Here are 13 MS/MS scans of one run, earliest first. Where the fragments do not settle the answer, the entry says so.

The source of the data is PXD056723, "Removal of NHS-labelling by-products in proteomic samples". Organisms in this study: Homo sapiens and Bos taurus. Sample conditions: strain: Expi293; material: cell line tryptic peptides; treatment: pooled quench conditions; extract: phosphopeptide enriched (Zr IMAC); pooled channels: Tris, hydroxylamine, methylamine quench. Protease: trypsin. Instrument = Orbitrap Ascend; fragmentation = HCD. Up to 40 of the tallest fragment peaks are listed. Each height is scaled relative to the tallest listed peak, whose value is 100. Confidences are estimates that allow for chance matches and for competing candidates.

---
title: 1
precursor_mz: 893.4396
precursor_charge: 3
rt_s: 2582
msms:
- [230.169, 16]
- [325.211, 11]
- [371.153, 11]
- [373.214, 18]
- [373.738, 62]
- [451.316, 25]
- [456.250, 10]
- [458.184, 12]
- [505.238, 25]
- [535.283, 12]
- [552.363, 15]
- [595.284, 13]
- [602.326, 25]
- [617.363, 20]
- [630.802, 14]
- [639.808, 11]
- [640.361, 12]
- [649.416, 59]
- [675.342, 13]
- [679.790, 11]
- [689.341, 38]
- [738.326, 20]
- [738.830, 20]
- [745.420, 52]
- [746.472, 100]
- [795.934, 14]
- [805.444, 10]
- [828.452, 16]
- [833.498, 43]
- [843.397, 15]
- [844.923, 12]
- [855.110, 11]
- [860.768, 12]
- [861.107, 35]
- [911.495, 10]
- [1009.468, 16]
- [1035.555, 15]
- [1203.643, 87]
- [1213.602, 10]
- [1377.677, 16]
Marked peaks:
451.316 y1+
552.363 y2+
649.416 y3+
325.211 y3++
746.472 y4+
373.738 y4++
833.498 y5+
1035.555 y7+
1203.643 y9+
602.326 y9++
843.397 b4+
738.326 b10++
617.363 b3-H3PO4+
745.420 b4-H3PO4+
373.214 b4-H3PO4++
1009.468 b6-H3PO4+
505.238 b6-H3PO4++
639.808 b9-H3PO4++
679.790 b9-H2O++
1377.677 b10-H3PO4+
689.341 b10-H3PO4++
860.768 precursor-H3PO4+++
371.153 internal-PASD
458.184 internal-PASDS
738.830 b10++ isotope
861.107 precursor-H3PO4+++ isotope
Best hit: (tmtpro)-RS(ph)SQPS(ph)PTAVPASDSPPTK(tmtpro)
ID confidence: 0.55
Also possible: (tmtpro)-RSS(ph)QPS(ph)PTAVPASDSPPTK(tmtpro) (0.45)
Measured neutral mass: 2677.297 Da

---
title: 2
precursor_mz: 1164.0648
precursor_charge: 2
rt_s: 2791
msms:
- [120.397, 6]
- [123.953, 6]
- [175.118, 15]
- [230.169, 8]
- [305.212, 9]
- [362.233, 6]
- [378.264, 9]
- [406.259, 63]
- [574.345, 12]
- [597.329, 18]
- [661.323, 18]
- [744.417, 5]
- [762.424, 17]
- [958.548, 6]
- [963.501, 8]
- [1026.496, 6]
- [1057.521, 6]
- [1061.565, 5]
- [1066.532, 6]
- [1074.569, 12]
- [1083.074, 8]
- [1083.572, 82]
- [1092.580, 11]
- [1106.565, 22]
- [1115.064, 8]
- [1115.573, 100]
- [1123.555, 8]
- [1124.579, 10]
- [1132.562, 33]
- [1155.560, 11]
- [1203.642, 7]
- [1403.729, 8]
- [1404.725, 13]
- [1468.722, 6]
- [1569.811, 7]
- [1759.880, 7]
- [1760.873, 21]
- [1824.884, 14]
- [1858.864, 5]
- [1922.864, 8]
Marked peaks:
175.118 y1+
661.323 y5+
406.259 b1+
574.345 b3+
762.424 b5+
958.548 b7+
1203.642 b10+
597.329 y5-CH4SO+
1026.496 y9-H3PO4+
744.417 b5-H2O+
378.264 a1+
1115.064 precursor-H3PO4++
305.212 intact tag
Best hit: (tmtpro)-TPASTPVSGTPQAS(ph)PM(ox)IER
ID confidence: 0.90
Measured neutral mass: 2326.115 Da

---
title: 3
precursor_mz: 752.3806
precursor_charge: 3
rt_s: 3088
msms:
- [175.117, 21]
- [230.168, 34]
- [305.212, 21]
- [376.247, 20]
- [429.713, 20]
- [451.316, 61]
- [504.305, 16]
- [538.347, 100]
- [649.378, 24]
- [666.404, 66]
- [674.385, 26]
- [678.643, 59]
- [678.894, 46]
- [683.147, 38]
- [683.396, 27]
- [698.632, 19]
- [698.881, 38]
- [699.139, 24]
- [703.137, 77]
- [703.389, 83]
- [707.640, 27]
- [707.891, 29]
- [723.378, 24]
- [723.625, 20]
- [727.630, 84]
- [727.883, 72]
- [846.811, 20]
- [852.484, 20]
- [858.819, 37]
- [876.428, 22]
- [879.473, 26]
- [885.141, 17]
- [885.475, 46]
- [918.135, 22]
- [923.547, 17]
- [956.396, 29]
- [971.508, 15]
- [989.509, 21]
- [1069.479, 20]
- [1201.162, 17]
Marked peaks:
451.316 y1+
538.347 y2+
666.404 y3+
923.547 y6+
376.247 b1+
504.305 b2+
649.378 y3-NH3+
956.396 b6-H2O+
989.509 b7-H3PO4+
1069.479 b7-H2O+
305.212 intact tag
Best hit: (tmtpro)-AQS(ph)TDSLGTSGSLQSK(tmtpro)
ID confidence: 0.70
Also possible: (tmtpro)-AQST(ph)DSLGTSGSLQSK(tmtpro) (0.25)
Measured neutral mass: 2254.120 Da

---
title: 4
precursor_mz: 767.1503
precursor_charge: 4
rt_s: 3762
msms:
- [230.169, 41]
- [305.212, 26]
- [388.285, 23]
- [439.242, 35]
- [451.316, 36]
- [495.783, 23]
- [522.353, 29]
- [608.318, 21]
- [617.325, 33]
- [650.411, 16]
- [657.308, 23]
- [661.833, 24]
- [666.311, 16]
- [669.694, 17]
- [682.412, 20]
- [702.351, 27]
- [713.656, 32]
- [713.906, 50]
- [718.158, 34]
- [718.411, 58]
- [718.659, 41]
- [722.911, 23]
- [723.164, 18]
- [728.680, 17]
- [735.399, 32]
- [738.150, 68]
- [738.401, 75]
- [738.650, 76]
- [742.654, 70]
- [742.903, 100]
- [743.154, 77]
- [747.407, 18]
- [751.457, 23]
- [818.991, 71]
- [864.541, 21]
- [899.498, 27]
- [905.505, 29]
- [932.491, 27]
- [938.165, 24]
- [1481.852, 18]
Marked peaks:
451.316 y1+
522.353 y2+
650.411 y3+
751.457 y4+
864.541 y5+
818.991 y9++
439.242 b5-H3PO4++
495.783 b6-H3PO4++
666.311 b9-H3PO4++
742.654 precursor-H3PO4++++
305.212 intact tag
742.903 precursor-H3PO4++++ isotope
743.154 precursor-H3PO4++++ 2nd isotope
Best hit: (tmtpro)-RYPSS(ph)ISSS(ph)PQK(tmtpro)DLTQAK(tmtpro)
ID confidence: 0.50
Also possible: (tmtpro)-RYPS(ph)SISSS(ph)PQK(tmtpro)DLTQAK(tmtpro) (0.25); (tmtpro)-RYPSS(ph)ISS(ph)SPQK(tmtpro)DLTQAK(tmtpro) (0.05)
Measured neutral mass: 3064.572 Da

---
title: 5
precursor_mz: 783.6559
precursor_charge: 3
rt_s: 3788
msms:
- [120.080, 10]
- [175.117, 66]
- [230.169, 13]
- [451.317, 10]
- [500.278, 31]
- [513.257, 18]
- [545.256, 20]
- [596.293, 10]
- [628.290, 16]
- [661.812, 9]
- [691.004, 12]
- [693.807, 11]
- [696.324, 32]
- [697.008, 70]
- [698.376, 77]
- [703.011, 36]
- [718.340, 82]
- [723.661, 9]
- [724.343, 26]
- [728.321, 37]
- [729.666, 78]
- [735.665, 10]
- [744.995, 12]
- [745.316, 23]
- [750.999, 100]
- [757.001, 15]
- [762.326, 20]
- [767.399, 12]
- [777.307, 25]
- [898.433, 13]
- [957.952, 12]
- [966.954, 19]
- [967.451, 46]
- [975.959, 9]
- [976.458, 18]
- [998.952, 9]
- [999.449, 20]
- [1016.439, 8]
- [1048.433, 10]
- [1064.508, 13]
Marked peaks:
175.117 y1+
500.278 y4+
698.376 y6+
545.256 b6++
767.399 y7-H3PO4+
898.433 y8-H3PO4+
628.290 b8-H3PO4++
693.807 b9-H3PO4++
777.307 b10-H3PO4++
750.999 precursor-H3PO4+++
120.080 Imm-F
Best hit: (tmtpro)-M(ox)SC(cam)FSRPS(ph)MS(ph)PTPLDR
ID confidence: 0.55
Also possible: (tmtpro)-M(ox)S(ph)C(cam)FSRPSMS(ph)PTPLDR (0.25); (tmtpro)-M(ox)SC(cam)FS(ph)RPSMS(ph)PTPLDR (0.10)
Measured neutral mass: 2347.946 Da

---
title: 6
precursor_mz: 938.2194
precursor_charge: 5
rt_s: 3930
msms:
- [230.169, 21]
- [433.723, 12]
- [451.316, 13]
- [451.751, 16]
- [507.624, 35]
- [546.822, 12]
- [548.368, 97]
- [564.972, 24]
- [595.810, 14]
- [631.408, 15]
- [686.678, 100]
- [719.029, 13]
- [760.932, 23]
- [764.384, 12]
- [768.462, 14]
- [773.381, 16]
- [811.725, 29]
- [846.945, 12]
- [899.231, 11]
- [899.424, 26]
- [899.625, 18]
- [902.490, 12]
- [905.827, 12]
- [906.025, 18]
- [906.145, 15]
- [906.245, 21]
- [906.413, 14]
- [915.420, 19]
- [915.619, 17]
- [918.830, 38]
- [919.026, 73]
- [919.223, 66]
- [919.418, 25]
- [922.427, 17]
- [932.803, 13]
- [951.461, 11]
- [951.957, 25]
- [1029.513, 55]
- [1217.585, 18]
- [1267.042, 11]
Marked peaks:
451.316 y1+
548.368 y2+
433.723 y4++
595.810 y7++
902.490 b5+
451.751 b5++
760.932 b8++
507.624 b8+++
564.972 b10+++
1029.513 b13++
686.678 b13+++
719.029 b14+++
773.381 b15+++
811.725 b16+++
631.408 y3-H3PO4+
768.462 y4-H3PO4+
546.822 y7-H3PO4++
Best hit: (tmtpro)-TRQPDAK(tmtpro)DGDSYDPYDFS(ph)DTEEEM(ox)PQVHT(ph)PK(tmtpro)
ID confidence: 0.50
Also possible: (tmtpro)-TRQPDAK(tmtpro)DGDSYDPY(ph)DFSDTEEEM(ox)PQVHT(ph)PK(tmtpro) (0.20); (tmtpro)-TRQPDAK(tmtpro)DGDSYDPYDFSDT(ph)EEEM(ox)PQVHT(ph)PK(tmtpro) (0.20)
Measured neutral mass: 4686.061 Da

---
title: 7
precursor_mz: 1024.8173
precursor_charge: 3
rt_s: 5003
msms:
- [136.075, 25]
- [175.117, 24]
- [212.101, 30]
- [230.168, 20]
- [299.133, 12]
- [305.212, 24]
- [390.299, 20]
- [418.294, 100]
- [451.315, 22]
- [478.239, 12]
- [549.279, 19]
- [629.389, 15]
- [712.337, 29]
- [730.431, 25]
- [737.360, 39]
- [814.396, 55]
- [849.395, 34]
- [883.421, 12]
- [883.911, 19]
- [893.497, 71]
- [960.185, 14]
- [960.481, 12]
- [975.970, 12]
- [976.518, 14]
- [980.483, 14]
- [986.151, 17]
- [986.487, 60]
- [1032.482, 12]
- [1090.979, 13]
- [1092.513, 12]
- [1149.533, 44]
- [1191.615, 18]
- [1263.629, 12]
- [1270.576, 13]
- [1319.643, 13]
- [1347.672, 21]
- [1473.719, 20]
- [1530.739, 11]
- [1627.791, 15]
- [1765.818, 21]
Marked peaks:
175.117 y1+
478.239 y4+
549.279 y5+
712.337 y6+
849.395 y7+
1092.513 y10+
1149.533 y11+
1319.643 y13+
1473.719 y15+
737.360 y15++
1530.739 y16+
1627.791 y17+
814.396 y17++
418.294 b1+
629.389 b3+
730.431 b4+
893.497 b5+
1191.615 b8+
1347.672 b10-H3PO4+
390.299 a1+
212.101 internal-PN
299.133 internal-PNS
136.075 Imm-Y
305.212 intact tag
Best hit: (tmtpro)-LPNTYPNSSS(ph)PGPGGLGGSVHYATMAR
ID confidence: 0.90
Also possible: (tmtpro)-LPNTYPNSS(ph)SPGPGGLGGSVHYATMAR (0.10)
Measured neutral mass: 3071.430 Da

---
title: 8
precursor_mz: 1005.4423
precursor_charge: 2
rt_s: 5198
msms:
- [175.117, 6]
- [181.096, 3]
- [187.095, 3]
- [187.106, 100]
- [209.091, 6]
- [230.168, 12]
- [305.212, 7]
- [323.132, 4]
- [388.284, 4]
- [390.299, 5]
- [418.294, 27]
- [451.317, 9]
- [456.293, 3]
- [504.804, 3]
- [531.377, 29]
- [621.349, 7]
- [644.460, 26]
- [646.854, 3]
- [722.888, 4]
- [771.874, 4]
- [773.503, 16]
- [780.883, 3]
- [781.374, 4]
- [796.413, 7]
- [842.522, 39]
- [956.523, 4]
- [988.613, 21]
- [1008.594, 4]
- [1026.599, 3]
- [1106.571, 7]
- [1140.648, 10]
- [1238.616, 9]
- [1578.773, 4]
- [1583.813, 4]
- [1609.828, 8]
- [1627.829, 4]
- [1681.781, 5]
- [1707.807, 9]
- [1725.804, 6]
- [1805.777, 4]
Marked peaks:
187.106 y2+
418.294 b1+
531.377 b2+
644.460 b3+
773.503 b4+
1238.616 b8+
842.522 b5-H3PO4+
1026.599 b7-H3PO4+
1106.571 b7-H2O+
1140.648 b8-H3PO4+
1725.804 b13-H3PO4+
1805.777 b13-H2O+
390.299 a1+
305.212 intact tag
Best hit: (tmtpro)-LIIES(ph)PSNTS(ph)STEPA
ID confidence: 0.45
Also possible: (tmtpro)-LIIES(ph)PSNTSS(ph)TEPA (0.40); (tmtpro)-LIIES(ph)PSNTSST(ph)EPA (0.10)
Measured neutral mass: 2008.870 Da

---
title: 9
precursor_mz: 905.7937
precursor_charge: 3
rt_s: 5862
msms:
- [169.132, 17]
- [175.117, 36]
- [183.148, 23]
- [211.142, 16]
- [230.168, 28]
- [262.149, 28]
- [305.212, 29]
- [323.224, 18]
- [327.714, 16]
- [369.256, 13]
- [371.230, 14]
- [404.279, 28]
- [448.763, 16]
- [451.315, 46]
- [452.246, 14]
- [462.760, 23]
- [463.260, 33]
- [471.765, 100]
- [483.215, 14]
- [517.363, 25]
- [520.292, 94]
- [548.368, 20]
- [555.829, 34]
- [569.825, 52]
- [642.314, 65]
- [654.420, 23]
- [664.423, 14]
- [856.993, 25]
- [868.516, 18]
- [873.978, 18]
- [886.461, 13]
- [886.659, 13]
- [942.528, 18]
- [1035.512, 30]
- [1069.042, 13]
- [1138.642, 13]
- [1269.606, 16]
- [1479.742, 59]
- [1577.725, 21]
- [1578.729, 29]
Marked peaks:
175.117 y1+
262.149 y2+
642.314 y6+
1577.725 y14+
404.279 b1+
517.363 b2+
654.420 b3+
327.714 b3++
371.230 b4++
942.528 b6+
471.765 b6++
520.292 b7++
1138.642 b8+
569.825 b8++
1035.512 y10-H3PO4+
1269.606 y12-H3PO4+
1479.742 y14-H3PO4+
462.760 b6-H2O++
183.148 internal-PL-CO
211.142 internal-PL
305.212 intact tag
1578.729 y14+ isotope
Best hit: (tmtpro)-VLHSSNPVPLYAPNLS(ph)PPADSR
ID confidence: 0.99
Measured neutral mass: 2714.359 Da

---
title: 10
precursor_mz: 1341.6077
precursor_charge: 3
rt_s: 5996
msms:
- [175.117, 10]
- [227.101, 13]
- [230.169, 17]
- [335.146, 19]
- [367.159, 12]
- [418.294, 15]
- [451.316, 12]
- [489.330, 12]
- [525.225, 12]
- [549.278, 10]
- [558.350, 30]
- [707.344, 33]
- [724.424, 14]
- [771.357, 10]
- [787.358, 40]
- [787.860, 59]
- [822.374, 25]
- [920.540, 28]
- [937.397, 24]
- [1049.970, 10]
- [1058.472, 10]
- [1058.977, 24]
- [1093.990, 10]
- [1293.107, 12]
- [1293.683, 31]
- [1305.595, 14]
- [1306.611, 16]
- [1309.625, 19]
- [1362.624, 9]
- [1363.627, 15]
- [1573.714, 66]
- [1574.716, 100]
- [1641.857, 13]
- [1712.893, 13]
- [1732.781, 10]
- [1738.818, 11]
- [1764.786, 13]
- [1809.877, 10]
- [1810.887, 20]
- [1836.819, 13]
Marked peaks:
175.117 y1+
335.146 y2+
549.278 y4+
707.344 y6+
822.374 y7+
937.397 y8+
1305.595 y12+
1362.624 y13+
1573.714 y16+
787.358 y16++
1058.472 y22++
1093.990 y23++
418.294 b1+
489.330 b2+
1836.819 b15+
1049.970 y22-NH3++
558.350 b3-H3PO4+
1809.877 b16-H3PO4+
227.101 internal-PE
787.860 y16++ isotope
1363.627 y13+ isotope
1574.716 y16+ isotope
1810.887 b16-H3PO4+ isotope
Best hit: (tmtpro)-LAS(ph)PSGSTSS(ph)GLEVVAPEGTSAPGGGPGTLDDSATIC(cam)R
ID confidence: 0.25
Also possible: (tmtpro)-LAS(ph)PSGSTS(ph)SGLEVVAPEGTSAPGGGPGTLDDSATIC(cam)R (0.20); (tmtpro)-LAS(ph)PSGS(ph)TSSGLEVVAPEGTSAPGGGPGTLDDSATIC(cam)R (0.20); (tmtpro)-LAS(ph)PS(ph)GSTSSGLEVVAPEGTSAPGGGPGTLDDSATIC(cam)R (0.15)
Measured neutral mass: 4021.801 Da

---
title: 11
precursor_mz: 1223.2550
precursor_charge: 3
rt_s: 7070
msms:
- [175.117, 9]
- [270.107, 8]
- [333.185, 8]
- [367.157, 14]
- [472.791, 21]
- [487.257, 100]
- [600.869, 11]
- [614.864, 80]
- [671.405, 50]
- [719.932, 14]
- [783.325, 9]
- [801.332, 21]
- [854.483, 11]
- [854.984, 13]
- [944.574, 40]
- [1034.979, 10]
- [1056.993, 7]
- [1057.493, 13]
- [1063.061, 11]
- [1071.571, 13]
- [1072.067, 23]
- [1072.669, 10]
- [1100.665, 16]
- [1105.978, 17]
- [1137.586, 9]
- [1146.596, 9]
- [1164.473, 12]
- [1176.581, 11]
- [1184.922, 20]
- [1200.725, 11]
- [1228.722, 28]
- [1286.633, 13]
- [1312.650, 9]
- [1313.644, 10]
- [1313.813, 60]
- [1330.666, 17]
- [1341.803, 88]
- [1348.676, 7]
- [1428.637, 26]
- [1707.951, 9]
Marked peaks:
175.117 y1+
333.185 y3+
487.257 y5+
1428.637 y14+
944.574 b6+
472.791 b6++
1100.665 b8+
1228.722 b9+
614.864 b9++
1341.803 b10+
671.405 b10++
719.932 b11++
1707.951 b14+
854.483 b14++
1176.581 y12-H3PO4+
1330.666 y14-H3PO4+
1071.571 b18-H3PO4++
1072.669 a8+
1200.725 a9+
1313.813 a10+
270.107 internal-PGD
367.157 internal-PPGD
854.984 b14++ isotope
1072.067 b18-H3PO4++ isotope
Best hit: (tmtpro)-RVVLGDGVQLPPGDYSTT(ph)PGGTLFSTT(ph)PGGTR
ID confidence: 0.40
Also possible: (tmtpro)-RVVLGDGVQLPPGDYSTT(ph)PGGTLFS(ph)TTPGGTR (0.15); (tmtpro)-RVVLGDGVQLPPGDYS(ph)TTPGGTLFSTT(ph)PGGTR (0.10); (tmtpro)-RVVLGDGVQLPPGDYSTT(ph)PGGTLFST(ph)TPGGTR (0.05)
Measured neutral mass: 3666.743 Da

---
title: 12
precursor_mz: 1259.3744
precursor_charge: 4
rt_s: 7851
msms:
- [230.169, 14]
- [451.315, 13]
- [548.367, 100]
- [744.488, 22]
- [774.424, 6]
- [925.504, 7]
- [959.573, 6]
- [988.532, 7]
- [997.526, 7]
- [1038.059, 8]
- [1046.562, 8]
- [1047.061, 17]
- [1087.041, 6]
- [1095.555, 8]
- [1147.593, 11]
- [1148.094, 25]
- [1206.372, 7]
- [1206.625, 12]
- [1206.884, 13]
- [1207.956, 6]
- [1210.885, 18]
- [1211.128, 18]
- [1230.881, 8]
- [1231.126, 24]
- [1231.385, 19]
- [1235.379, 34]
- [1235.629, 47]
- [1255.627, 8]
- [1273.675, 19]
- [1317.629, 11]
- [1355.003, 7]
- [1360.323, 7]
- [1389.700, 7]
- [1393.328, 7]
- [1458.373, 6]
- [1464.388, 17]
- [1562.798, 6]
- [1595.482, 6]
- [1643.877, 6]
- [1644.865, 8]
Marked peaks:
451.315 y1+
548.367 y2+
744.488 y4+
959.573 y6+
1643.877 y12+
1147.593 y18++
1095.555 b15++
774.424 b5-H3PO4+
1317.629 b10-H3PO4+
1046.562 b15-H3PO4++
1087.041 b15-NH3++
1235.629 b18-NH3++
1047.061 b15-H3PO4++ isotope
1148.094 y18++ isotope
Best hit: (tmtpro)-SVVS(ph)DLEADDVK(tmtpro)GSVPLSSS(ph)PPATHFPDETEITNPVPK(tmtpro)
ID confidence: 0.50
Also possible: (tmtpro)-S(ph)VVSDLEADDVK(tmtpro)GSVPLSSS(ph)PPATHFPDETEITNPVPK(tmtpro) (0.15); (tmtpro)-SVVS(ph)DLEADDVK(tmtpro)GSVPLS(ph)SSPPATHFPDETEITNPVPK(tmtpro) (0.10); (tmtpro)-SVVS(ph)DLEADDVK(tmtpro)GSVPLSS(ph)SPPATHFPDETEITNPVPK(tmtpro) (0.10)
Measured neutral mass: 5033.468 Da

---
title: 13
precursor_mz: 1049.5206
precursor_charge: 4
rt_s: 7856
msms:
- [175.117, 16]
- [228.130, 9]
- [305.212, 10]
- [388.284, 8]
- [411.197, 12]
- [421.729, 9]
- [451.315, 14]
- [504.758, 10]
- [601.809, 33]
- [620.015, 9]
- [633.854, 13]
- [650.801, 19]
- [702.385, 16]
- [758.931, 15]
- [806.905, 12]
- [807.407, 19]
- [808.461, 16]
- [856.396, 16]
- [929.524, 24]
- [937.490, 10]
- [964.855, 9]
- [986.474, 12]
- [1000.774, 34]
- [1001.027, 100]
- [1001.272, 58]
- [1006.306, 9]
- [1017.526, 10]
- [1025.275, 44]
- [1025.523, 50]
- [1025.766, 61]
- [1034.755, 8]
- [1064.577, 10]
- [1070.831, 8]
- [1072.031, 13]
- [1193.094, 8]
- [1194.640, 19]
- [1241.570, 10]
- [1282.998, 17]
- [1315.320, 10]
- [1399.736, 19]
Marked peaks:
175.117 y1+
421.729 y7++
650.801 y11++
633.854 b6++
702.385 b7++
758.931 b8++
808.461 b9++
929.524 b11++
620.015 b11+++
504.758 y9-H3PO4++
601.809 y11-H3PO4++
1241.570 y22-H3PO4++
305.212 intact tag
Best hit: (tmtpro)-GIK(tmtpro)DDEHIVLEPGDLFPPFS(ph)PPPS(ph)PRGEVER
ID confidence: 0.90
Measured neutral mass: 4194.053 Da